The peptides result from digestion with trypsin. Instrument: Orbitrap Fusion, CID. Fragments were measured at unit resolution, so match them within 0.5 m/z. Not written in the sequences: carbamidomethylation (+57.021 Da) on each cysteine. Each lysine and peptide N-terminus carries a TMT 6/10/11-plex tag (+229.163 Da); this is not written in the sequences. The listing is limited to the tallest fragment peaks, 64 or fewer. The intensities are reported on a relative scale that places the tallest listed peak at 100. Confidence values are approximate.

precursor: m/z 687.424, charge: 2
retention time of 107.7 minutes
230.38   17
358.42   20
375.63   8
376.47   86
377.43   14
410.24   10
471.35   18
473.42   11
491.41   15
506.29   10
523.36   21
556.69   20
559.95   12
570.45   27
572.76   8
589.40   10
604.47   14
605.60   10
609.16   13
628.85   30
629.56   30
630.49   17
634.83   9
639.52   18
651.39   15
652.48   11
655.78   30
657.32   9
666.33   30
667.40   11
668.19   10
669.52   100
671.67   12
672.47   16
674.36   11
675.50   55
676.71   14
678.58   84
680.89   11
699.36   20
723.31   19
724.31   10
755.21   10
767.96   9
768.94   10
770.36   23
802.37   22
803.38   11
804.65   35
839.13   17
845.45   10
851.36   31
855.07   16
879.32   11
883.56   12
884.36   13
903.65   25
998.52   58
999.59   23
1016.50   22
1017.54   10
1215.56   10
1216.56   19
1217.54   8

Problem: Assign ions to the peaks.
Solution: y1 +K (376.47), y2 +D (491.41), y3 +L (604.47), y4 +A (675.50), y5 +E (804.65), y6 +V (903.65), y7 +L (1016.50), b2 +QL (471.35), b3 +V (570.45), b4 +E (699.36), b5 +A (770.36), b6 +L (883.56), b7 +D (998.52), y2-H2O (473.42), b1 or y1-H2O (358.42), p-H2O++ (678.58), y1 13C (377.43), b7 13C (999.59), y7 13C (1017.54)

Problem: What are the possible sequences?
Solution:
1. QLVEALDK (confident, 99%)

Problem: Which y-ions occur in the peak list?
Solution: y1, y2, y3, y4, y5, y6 and y7.

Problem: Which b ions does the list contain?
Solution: b2, b3, b4, b5, b6 and b7.